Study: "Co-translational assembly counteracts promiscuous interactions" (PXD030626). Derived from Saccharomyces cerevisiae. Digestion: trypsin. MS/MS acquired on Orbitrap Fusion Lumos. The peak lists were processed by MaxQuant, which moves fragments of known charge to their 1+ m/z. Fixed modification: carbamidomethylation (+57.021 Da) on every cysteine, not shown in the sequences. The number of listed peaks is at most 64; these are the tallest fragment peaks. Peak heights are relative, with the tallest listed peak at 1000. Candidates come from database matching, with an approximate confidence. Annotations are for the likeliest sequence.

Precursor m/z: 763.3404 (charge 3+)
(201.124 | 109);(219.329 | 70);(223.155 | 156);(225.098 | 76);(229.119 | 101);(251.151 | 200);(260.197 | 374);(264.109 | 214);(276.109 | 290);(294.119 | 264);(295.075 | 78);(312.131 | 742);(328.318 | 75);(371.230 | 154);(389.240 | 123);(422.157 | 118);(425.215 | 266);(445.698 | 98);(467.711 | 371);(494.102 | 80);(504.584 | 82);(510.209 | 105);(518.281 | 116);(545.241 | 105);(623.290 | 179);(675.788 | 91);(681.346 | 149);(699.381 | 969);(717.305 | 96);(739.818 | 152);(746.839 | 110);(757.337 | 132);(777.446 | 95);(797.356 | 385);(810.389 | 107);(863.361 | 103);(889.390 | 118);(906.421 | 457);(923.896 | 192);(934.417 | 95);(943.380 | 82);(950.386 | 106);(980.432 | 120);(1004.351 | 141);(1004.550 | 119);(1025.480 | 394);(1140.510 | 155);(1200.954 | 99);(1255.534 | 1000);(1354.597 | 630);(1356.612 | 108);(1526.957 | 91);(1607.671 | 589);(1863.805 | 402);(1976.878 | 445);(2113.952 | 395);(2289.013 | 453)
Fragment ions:
| m/z | ion |
|---|---|
| 201.12 | LS internal |
| 223.16 | HL-CO internal |
| 225.10 | SH internal |
| 251.15 | HL internal |
| 260.20 | y2+ |
| 294.12 | b3-H2O+ |
| 312.13 | b3+ |
| 371.23 | y3-H2O+ |
| 389.24 | y3+ |
| 422.16 | EYE internal |
| 425.22 | b4+ |
| 467.71 | b9++ |
| 518.28 | y4+ |
| 675.79 | b13++ |
| 681.35 | y5+ |
| 739.82 | b14++ |
| 757.34 | p-H2O+++ |
| 797.36 | b8+ |
| 810.39 | y6+ |
| 906.42 | a9+ |
| 923.90 | y16-NH3++ |
| 934.42 | b9+ |
| 950.39 | b17++ |
| 980.43 | y17-NH3++ |
| 1025.48 | y8+ |
| 1140.51 | y9+ |
| 1255.53 | y10+ |
| 1354.60 | y11+ |
| 1607.67 | b15+ |
| 1863.81 | y16+ |
| 1976.88 | y17+ |
| 2113.95 | y18+ |
Hits:
* SSHLSNNGHVDDSQEYEEIK (confidence 99%)
Formula: C94H142N28O39
Calculated mass: 2286.9989 Da
Precursor error: +0.2 ppm
Species: Saccharomyces cerevisiae
Residues the ladder does not order: S5-G8, I19-K20